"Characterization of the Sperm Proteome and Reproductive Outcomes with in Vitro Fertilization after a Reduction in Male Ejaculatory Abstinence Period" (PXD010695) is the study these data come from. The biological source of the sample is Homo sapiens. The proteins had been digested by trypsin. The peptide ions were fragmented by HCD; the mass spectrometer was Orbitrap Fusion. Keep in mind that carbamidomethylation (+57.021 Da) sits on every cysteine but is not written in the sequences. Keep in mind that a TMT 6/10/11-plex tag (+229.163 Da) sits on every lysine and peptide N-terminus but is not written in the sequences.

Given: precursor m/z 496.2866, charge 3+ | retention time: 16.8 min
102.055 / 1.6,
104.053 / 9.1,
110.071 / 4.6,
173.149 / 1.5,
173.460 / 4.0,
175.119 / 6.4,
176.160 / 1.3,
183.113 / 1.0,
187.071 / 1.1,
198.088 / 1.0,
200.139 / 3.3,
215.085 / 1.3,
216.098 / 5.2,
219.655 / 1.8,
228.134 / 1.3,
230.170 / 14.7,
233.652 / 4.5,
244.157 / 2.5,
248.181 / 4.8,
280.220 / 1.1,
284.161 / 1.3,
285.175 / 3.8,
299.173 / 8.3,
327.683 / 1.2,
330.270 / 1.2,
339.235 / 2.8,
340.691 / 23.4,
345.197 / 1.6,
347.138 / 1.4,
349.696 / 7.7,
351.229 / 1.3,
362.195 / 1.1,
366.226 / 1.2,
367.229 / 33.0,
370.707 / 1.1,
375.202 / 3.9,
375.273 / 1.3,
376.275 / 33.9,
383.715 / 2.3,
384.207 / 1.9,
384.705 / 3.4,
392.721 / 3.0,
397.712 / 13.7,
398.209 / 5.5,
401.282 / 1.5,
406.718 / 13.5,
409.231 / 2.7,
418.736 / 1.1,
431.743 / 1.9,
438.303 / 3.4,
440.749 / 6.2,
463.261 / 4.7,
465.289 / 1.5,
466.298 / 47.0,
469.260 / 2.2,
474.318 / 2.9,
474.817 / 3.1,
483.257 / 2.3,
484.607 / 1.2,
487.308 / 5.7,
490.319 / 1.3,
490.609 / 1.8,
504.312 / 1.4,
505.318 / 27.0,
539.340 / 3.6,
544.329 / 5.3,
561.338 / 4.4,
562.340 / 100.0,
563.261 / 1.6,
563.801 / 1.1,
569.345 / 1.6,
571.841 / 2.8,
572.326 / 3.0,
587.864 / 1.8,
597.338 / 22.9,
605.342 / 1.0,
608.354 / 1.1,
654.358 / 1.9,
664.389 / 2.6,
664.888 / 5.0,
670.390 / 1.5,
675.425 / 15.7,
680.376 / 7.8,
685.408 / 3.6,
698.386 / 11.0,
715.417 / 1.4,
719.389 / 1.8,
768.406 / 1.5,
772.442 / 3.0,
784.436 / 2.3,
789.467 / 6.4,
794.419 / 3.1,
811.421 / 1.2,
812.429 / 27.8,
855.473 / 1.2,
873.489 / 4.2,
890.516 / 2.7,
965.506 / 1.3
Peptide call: HVMTNLGEK - near certain
Formula: C59[13C]8H113N15[15N]2O18S
Theoretical neutral mass: 1485.8379 Da
Precursor mass error: +0.0 ppm
Intensity explained: 81%
Bonds covered: 8 of 8
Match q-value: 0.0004
Species: Homo sapiens
Measured neutral mass: 1485.838 Da
Peaks accounted for:
- 102.055: immonium E
- 104.053: immonium M
- 110.071: immonium H
- 187.071: GE internal
- 198.088: TN-H2O internal
- 200.139: NL-CO internal
- 216.098: TN internal
- 228.134: NL internal
- 230.170: tag ion
- 233.652: b2++
- 244.157: y2-H2O++
- 299.173: b3++
- 339.235: a1+
- 340.691: b4-H2O++
- 347.138: MTN internal
- 349.696: b4++
- 367.229: b1+
- 376.275: y1+
- 397.712: b5-H2O++
- 398.209: b5-NH3++
- 406.718: b5++
- 438.303: a2+
- 463.261: b6++
- 466.298: b2+
- 483.257: b7-NH3++
- 487.308: y2-H2O+
- 490.609: prec-NH3+++
- 505.318: y2+
- 544.329: y3-H2O+
- 562.340: y3+
- 569.345: a3+
- 597.338: b3+
- 670.390: a4+
- 675.425: y4+
- 680.376: b4-H2O+
- 698.386: b4+
- 772.442: y5-NH3+
- 784.436: a5+
- 789.467: y5+
- 794.419: b5-H2O+
- 812.429: b5+
- 873.489: y6-NH3+
- 890.516: y6+
- 965.506: b7-NH3+